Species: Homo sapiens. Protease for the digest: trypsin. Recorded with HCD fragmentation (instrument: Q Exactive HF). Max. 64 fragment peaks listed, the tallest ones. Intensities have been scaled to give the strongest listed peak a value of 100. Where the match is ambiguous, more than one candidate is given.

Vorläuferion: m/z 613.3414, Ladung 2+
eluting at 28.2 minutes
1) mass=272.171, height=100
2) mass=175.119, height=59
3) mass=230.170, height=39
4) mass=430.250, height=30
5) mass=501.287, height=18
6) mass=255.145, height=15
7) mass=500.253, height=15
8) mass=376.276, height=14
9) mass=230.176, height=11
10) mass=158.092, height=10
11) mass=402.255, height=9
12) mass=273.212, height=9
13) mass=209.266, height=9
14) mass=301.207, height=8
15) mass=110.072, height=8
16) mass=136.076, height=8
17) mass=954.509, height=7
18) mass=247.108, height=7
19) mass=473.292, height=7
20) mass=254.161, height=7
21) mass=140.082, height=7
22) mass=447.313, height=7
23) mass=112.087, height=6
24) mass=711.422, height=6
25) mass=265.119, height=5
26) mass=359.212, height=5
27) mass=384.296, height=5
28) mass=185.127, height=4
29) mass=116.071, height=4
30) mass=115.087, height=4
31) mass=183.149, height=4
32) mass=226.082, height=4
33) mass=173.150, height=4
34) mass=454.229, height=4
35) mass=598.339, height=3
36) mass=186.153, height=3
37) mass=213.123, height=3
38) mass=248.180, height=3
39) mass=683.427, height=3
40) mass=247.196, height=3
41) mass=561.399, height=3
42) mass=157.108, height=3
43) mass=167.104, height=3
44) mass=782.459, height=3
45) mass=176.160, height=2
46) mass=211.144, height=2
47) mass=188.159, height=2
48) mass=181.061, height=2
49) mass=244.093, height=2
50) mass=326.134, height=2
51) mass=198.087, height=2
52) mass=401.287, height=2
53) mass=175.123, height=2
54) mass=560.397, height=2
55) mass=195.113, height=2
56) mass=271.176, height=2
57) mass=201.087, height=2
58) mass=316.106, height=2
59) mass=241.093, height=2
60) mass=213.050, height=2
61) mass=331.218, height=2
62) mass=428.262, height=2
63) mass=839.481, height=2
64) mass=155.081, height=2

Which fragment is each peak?
m/z 175.119: y1 +R
m/z 272.171: y2 +P
m/z 301.207: b1 +(tmt)-A
m/z 430.250: b2 +E
m/z 501.287: b3 +A
m/z 598.339: b4 +P
m/z 711.422: b5 +L
m/z 782.459: b6 +A
m/z 839.481: b7 +G
m/z 954.509: b8 +D
m/z 157.108: y1-H2O
m/z 158.092: y1-NH3
m/z 254.161: y2-H2O
m/z 255.145: y2-NH3
m/z 273.212: a1
m/z 402.255: a2
m/z 473.292: a3
m/z 683.427: a5
m/z 183.149: internal-PL-CO
m/z 185.127: internal-LA
m/z 201.087: internal-EA
m/z 211.144: internal-PL
m/z 244.093: internal-AGD
m/z 454.229: internal-PLAGD
m/z 112.087: immonium R-NH3
m/z 230.170: intact tag

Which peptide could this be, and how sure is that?
(tmt)-AEAPLAGDPR (99%)

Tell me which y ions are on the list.
y1 and y2.